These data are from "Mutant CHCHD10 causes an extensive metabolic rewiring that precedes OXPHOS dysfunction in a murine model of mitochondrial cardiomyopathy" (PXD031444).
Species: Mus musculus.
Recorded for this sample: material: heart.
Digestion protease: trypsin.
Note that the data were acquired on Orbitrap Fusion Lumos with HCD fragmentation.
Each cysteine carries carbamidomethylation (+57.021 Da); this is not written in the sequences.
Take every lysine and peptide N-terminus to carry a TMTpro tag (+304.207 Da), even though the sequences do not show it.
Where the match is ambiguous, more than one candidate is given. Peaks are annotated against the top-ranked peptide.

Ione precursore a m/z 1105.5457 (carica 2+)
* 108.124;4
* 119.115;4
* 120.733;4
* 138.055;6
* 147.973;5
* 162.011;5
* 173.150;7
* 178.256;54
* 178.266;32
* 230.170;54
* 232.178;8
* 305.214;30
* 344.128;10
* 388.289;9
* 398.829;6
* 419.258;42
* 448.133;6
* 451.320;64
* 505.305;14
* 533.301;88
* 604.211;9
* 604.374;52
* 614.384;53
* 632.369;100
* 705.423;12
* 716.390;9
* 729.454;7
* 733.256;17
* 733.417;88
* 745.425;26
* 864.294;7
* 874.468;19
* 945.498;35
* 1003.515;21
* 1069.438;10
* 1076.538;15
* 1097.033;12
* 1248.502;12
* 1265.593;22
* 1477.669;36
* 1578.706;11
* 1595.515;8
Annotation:
mz,ion
305.214,whole tag
344.128,int PDM
419.258,b1
451.320,y1
505.305,a2
533.301,b2
604.211,int PDMME
604.374,a3
614.384,y2
632.369,b3
705.423,a4
716.390,b4-NH3
733.256,int PDMMEE
733.417,b4
745.425,y3
874.468,y4
945.498,b6
1003.515,y5
1076.538,b7
1097.033,p-NH3++
1265.593,y7
1477.669,y9
1578.706,y10
Peptide: NNVTPDMMEEMYK - 0.99
Modified residues: only the fixed ones
Chemical formula: C82[13C]14H154N18[15N]4O30S3
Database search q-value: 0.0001
Source protein: Large ribosomal subunit protein uL18 (Rpl5, P47962)
Protein positions: 229-241
Protein's organism: Mus musculus
Residues whose order the peaks leave open: P5-D6